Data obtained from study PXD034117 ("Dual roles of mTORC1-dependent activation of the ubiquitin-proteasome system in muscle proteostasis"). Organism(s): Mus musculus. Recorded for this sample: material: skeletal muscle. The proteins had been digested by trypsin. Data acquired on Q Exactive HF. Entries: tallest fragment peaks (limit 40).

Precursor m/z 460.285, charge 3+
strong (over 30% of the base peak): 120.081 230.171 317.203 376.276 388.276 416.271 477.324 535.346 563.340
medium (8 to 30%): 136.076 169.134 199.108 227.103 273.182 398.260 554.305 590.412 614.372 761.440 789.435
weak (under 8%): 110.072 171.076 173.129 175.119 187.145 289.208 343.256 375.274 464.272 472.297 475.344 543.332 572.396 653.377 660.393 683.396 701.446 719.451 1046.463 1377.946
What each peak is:
Imm-F	120.081
int(PE-CO)	199.108
int(PE)	227.103
intact tag	230.171
a1+	289.208
b1+	317.203
y1+	376.276
a2+	388.276
b2-H2O+	398.260
b2+	416.271
y2+	477.324
a3+	535.346
b3+	563.340
y3-H2O+	572.396
y3+	590.412
b4+	660.393
y4-H2O+	701.446
y4+	719.451
a5+	761.440
b5+	789.435
Candidates, best first:
1. [TMT6plex]-SVFPELTK[TMT6plex] (prob. 99%)
Calculated monoisotopic mass: 1377.8273 Da
Intensity explained: 86%
Cleavages seen: 7 of 7
Residues the ladder does not order: none